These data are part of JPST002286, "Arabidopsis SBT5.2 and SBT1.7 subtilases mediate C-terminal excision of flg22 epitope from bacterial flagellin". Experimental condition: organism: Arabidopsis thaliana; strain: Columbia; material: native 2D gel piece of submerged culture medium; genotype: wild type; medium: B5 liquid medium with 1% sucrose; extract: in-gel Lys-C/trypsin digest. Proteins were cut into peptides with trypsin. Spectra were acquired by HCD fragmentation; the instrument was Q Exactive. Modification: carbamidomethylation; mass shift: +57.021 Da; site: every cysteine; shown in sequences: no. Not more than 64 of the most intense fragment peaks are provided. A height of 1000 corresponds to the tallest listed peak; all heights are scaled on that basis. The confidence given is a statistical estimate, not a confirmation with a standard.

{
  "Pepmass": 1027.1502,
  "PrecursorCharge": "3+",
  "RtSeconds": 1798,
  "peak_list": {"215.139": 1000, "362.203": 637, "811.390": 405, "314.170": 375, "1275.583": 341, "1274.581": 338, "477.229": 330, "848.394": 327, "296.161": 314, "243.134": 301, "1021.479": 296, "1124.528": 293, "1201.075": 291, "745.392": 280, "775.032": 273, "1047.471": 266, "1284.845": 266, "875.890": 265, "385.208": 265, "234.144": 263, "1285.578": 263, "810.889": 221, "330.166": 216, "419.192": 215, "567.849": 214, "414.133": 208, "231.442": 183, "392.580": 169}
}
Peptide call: EIAAFFAHVTHETGHFCYIEEIDGASK
Confidence: fairly high, 90%
Calculated mass: 3078.4182 Da
Marked peaks:
- 215.139: a2
- 234.144: y2
- 243.134: b2
- 296.161: b3-H2O
- 314.170: b3
- 362.203: y4
- 385.208: b4
- 477.229: y5
- 848.394: y8
- 1047.471: y18++
- 1274.581: y22++